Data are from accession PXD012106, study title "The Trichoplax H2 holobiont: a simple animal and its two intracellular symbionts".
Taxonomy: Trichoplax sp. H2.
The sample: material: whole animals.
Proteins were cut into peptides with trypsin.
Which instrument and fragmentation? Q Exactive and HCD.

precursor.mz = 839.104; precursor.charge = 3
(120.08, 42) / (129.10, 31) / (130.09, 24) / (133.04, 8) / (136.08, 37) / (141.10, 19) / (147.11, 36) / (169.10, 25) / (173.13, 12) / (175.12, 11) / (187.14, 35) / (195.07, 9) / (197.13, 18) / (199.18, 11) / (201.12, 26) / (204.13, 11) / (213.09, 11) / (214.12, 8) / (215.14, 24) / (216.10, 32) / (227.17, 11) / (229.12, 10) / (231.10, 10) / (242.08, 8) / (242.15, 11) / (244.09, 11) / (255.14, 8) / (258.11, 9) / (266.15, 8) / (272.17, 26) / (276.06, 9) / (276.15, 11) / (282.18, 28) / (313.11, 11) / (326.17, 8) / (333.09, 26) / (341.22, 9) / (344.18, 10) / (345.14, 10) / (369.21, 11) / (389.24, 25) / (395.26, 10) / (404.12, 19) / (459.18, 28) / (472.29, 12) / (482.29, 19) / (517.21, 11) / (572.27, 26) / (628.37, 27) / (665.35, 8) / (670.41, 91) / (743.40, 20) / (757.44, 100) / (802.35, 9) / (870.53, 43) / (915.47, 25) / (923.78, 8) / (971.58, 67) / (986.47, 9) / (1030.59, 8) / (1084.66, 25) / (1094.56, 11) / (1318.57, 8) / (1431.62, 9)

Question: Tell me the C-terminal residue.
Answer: It is lysine (K).

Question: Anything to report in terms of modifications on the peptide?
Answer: Yes (carbamidomethylation on C11).

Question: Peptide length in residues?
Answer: The peptide has 23 residues.

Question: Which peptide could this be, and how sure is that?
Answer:
1. NTDQITELAGC[+57.0215]DLLTISPALLEK, probability 99%

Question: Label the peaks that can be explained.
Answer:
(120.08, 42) [?] / (129.10, 31) [y_1-H2O] / (130.09, 24) [y_1-NH3] / (133.04, 8) [immonium C(cam)] / (136.08, 37) [?] / (141.10, 19) [int(PA-CO)] / (147.11, 36) [y_1] / (169.10, 25) [int(PA)] / (173.13, 12) [int(IS-CO)] / (175.12, 11) [?] / (187.14, 35) [int(IT-CO)] / (195.07, 9) [?] / (197.13, 18) [int(IT-H2O)] / (199.18, 11) [int(LL-CO)] / (201.12, 26) [int(IS)] / (204.13, 11) [?] / (213.09, 11) [int(TE-H2O)] / (214.12, 8) [?] / (215.14, 24) [int(IT)] / (216.10, 32) [b_2] / (227.17, 11) [int(LL)] / (229.12, 10) [int(DL)] / (231.10, 10) [int(TE)] / (242.08, 8) [?] / (242.15, 11) [int(QI)] / (244.09, 11) [int(DQ)] / (255.14, 8) [?] / (258.11, 9) [?] / (266.15, 8) [?] / (272.17, 26) [?] / (276.06, 9) [int(C[+57.0215]D)] / (276.15, 11) [y_2] / (282.18, 28) [int(PAL)] / (313.11, 11) [b_3-H2O] / (326.17, 8) [int(ITE-H2O)] / (333.09, 26) [int(GC[+57.0215]D)] / (341.22, 9) [?] / (344.18, 10) [int(ITE)] / (345.14, 10) [int(TDQ)] / (369.21, 11) [int(ISPA)] / (389.24, 25) [y_3] / (395.26, 10) [int(PALL)] / (404.12, 19) [int(AGC[+57.0215]D)] / (459.18, 28) [b_4] / (472.29, 12) [?] / (482.29, 19) [?] / (517.21, 11) [?] / (572.27, 26) [b_5] / (628.37, 27) [?] / (665.35, 8) [?] / (670.41, 91) [y_6] / (743.40, 20) [?] / (757.44, 100) [y_7] / (802.35, 9) [b_7] / (870.53, 43) [y_8] / (915.47, 25) [?] / (923.78, 8) [?] / (971.58, 67) [y_9] / (986.47, 9) [b_9] / (1030.59, 8) [?] / (1084.66, 25) [y_10] / (1094.56, 11) [?] / (1318.57, 8) [b_12] / (1431.62, 9) [b_13]

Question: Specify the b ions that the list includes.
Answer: b2, b4, b5, b7, b9, b12 and b13.